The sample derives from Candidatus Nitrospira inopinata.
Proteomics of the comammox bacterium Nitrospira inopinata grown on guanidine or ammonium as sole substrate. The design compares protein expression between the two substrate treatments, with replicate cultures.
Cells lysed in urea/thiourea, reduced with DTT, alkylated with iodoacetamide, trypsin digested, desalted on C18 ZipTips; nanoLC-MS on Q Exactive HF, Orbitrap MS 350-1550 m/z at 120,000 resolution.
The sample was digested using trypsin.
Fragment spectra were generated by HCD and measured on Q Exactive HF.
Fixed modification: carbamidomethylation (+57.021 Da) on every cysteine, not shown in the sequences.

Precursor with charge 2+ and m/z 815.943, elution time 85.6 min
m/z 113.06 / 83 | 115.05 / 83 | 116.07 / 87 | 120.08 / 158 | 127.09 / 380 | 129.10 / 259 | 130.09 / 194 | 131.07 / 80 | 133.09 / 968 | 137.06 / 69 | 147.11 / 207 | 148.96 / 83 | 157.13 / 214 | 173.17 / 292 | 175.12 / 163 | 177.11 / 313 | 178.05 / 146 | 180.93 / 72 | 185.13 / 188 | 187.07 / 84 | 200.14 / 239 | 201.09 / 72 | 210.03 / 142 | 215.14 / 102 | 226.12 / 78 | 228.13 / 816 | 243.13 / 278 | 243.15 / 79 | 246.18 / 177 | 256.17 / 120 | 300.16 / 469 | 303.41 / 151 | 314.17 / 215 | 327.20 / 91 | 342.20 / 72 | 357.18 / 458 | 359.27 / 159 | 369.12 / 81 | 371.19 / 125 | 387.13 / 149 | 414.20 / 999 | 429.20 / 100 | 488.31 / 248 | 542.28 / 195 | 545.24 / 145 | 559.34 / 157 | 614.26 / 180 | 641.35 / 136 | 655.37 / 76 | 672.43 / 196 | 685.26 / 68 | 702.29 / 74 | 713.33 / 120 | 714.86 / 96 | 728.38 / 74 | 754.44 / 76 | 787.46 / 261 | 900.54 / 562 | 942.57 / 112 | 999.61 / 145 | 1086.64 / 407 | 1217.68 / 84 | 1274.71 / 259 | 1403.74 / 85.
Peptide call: (+43.01)-AIEGMSVLDLAELVK
How sure: fairly confident, 90%
Formula: C71H123N17O24S
Monoisotopic mass: 1629.8648 Da
Bond coverage: 14 of 14
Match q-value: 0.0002
From protein: Multifunctional fusion protein (rplJL, A0A0S4KU30)
Location: 194-208
Protein's organism: Candidatus Nitrospira
Order not shown by the fragments: none
What each peak is: y1 at 147.11, y2 at 246.18, y3 at 359.27, y4 at 488.31, y5 at 559.34, y6 at 672.43, y7 at 787.46, y8 at 900.54, y9 at 999.61, y10 at 1086.64, y11 at 1217.68, y12 at 1274.71, y13 at 1403.74, b1 at 115.05, b2 at 228.13, b3 at 357.18, b4 at 414.20, b5 at 545.24, y1-H2O at 129.10, y1-NH3 at 130.09, b6-H2O at 614.26, b7-H2O at 713.33, a2 at 200.14, internal-LA-CO at 157.13, internal-LA at 185.13, internal-EG at 187.07, internal-AE at 201.09, internal-IE-CO at 215.14, internal-IE at 243.13, internal-IEG at 300.16, internal-LAE at 314.17, internal-LDL at 342.20, internal-DLAE at 429.20